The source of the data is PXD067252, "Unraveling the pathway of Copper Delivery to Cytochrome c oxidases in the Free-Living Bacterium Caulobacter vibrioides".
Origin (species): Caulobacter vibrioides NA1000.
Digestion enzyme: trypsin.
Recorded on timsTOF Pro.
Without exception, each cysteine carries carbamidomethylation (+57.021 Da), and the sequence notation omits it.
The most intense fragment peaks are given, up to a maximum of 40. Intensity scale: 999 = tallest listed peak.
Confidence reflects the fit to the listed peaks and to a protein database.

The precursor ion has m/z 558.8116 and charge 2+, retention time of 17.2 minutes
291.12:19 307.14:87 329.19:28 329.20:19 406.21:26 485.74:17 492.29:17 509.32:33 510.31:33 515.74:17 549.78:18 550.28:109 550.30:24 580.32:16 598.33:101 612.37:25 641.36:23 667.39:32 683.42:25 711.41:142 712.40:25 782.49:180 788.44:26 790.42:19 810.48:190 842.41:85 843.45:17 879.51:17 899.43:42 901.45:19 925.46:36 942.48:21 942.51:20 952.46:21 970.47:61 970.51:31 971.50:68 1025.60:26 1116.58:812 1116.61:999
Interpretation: ATRPATLVCK [secure]
Modifications: only the fixed ones; Elemental formula: C47H85N15O14S; Error: -3.1 ppm; Share of listed intensity explained: 54%; Backbone bonds with an ion: 5 of 9; From protein: Glycosyltransferase (CCNA_01068, A0A0H3C787); Precursor neutral mass: 1115.609 Da; Order not shown by the fragments: A1-R3, P4-T6
Identified fragments: 307.14 y2, 406.21 y3, 788.44 y7, 329.20 b3, 598.33 b6, 711.41 b7, 810.48 b8, 970.51 b9, 580.32 b6-H2O, 683.42 a7, 782.49 a8, 942.51 a9, 550.30 precursor-NH3++, 1116.61 precursor